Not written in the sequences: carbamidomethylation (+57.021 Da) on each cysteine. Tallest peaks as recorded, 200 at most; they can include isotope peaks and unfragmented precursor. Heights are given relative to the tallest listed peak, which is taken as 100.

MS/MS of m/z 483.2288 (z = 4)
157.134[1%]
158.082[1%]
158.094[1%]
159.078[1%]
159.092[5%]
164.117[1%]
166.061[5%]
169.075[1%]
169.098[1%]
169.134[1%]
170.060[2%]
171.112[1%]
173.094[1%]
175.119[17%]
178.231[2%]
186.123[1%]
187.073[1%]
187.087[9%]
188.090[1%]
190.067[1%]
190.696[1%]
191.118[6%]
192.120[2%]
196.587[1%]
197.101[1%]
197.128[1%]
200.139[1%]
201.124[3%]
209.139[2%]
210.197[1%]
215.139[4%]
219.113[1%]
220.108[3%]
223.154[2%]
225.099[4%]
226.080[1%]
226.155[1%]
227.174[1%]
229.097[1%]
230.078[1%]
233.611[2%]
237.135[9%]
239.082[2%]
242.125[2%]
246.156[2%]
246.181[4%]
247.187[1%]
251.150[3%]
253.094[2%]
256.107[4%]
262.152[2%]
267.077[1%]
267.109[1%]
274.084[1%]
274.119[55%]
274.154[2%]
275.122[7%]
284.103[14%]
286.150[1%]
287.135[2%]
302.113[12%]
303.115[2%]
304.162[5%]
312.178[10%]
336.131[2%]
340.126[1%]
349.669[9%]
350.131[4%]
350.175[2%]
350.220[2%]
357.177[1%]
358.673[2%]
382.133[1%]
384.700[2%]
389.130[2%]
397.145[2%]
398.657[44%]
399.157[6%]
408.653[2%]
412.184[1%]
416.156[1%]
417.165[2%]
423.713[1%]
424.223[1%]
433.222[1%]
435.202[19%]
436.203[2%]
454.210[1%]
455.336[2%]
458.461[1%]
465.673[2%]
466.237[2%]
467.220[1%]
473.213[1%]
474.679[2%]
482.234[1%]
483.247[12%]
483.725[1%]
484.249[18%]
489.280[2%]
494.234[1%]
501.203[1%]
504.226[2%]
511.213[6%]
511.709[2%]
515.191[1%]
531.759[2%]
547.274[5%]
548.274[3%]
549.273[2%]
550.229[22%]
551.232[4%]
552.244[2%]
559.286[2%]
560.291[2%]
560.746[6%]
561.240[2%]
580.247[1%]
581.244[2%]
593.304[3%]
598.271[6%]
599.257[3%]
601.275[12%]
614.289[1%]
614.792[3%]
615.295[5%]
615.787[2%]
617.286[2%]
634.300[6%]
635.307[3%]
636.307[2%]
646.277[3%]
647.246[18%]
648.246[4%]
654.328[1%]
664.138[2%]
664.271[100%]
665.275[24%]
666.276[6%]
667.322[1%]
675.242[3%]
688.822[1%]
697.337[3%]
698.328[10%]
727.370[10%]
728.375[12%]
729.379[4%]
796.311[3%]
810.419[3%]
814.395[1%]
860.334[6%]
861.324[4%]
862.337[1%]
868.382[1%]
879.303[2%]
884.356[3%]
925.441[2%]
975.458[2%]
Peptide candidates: {"VHLENMGSHDIVDGNHR": "probable, 90%"}
Modifications: none | Elemental formula: C79H124N28O27S | Theoretical neutral mass: 1928.8911 Da | Precursor error: -2.6 ppm | Matched intensity: 10% | Backbone bonds with an ion: 12 of 16 | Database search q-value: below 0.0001 | Measured neutral mass: 1928.886 Da | Residues the ladder does not order: E4-N5, M6-S8, G14-N15
Marked peaks: 158.094 y1-NH3, 175.119 y1, 209.139 a2, 233.611 y4-NH3++, 237.135 b2, 242.125 y4++, 312.178 y2, 350.220 b3, 458.461 y16++++, 531.759 y9++, 560.746 b10++, 581.244 y5-NH3, 593.304 b5, 598.271 y5, 617.286 b11++, 697.337 y6, 810.419 y7, 925.441 y8

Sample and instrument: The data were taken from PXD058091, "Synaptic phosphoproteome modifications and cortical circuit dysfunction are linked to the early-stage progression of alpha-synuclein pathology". Sample species: Mus musculus. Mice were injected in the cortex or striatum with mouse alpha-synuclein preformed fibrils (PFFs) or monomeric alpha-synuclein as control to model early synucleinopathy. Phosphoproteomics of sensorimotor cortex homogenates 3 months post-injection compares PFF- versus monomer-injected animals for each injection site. Sample conditions: strain: C57; material: sensorimotor cortex homogenate; treatment: alpha-synuclein preformed fibrils; time: 3 months post-injection; extract: phosphopeptide enrichment (PolyMAC). Digestion was done with trypsin. MS instrument: Orbitrap Fusion Lumos | fragmentation: HCD.